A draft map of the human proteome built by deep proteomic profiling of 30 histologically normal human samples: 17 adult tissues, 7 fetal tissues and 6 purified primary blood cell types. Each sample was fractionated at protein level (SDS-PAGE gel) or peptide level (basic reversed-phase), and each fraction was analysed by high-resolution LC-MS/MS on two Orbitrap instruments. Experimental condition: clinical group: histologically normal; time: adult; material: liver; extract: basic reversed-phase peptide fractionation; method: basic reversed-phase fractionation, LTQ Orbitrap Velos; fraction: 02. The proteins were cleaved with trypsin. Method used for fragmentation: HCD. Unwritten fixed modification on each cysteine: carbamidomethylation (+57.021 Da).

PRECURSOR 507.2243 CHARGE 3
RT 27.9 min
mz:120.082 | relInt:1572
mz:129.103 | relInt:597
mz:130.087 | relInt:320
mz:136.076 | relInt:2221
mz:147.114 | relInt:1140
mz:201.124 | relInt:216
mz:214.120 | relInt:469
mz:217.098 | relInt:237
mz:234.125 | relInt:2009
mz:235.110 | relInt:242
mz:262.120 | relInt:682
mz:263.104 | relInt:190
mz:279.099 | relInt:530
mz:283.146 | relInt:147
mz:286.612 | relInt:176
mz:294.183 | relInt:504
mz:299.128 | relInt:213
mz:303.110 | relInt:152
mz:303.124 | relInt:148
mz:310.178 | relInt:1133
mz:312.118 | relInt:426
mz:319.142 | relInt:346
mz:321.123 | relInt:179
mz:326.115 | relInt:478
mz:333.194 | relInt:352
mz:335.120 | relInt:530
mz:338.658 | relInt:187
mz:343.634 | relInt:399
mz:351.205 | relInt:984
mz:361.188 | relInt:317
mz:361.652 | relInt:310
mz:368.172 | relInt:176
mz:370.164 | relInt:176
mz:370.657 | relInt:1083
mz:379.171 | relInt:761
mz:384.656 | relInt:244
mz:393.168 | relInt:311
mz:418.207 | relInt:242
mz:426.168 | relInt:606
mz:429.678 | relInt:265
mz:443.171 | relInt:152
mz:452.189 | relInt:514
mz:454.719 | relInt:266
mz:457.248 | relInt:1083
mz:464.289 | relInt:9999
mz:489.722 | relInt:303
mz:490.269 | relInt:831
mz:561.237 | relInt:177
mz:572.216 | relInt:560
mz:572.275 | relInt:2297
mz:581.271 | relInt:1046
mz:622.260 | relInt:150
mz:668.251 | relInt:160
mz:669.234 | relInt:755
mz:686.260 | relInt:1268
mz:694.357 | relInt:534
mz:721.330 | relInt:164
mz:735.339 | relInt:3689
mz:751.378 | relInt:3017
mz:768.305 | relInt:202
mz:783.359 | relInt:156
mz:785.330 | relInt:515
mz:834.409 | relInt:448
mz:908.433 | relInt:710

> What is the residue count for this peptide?
Residue count: 12.

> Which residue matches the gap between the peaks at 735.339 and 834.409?
Spacing 99.070 -> valine (V), residue mass 99.068.

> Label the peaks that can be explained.
m/z 147.114: y(1) +K
m/z 310.178: y(2) +Y
m/z 457.248: y(3) +F
m/z 572.275: y(4) +D
m/z 735.339: y(5) +Y
m/z 368.172: y(5) 2+
m/z 834.409: y(6) +V
m/z 443.171: b(4)
m/z 572.216: b(5) +E
m/z 286.612: b(5) 2+
m/z 686.260: b(6) +N
m/z 343.634: b(6) 2+
m/z 785.330: b(7) +V
m/z 393.168: b(7) 2+
m/z 129.103: y(1)-H2O
m/z 130.087: y(1)-NH3
m/z 622.260: b(6)-CH4SO
m/z 668.251: b(6)-H2O
m/z 669.234: b(6)-NH3
m/z 335.120: b(6)-NH3 2+
m/z 721.330: b(7)-CH4SO
m/z 768.305: b(7)-NH3
m/z 384.656: b(7)-NH3 2+
m/z 426.168: YDF internal
m/z 120.082: imm F
m/z 136.076: imm Y

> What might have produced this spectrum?
GTHM(+15.99)ENVYDFYK
Est. probability: 0.99

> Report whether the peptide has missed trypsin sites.
No missed sites.

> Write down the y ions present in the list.
y1, y2, y3, y4, y5 and y6.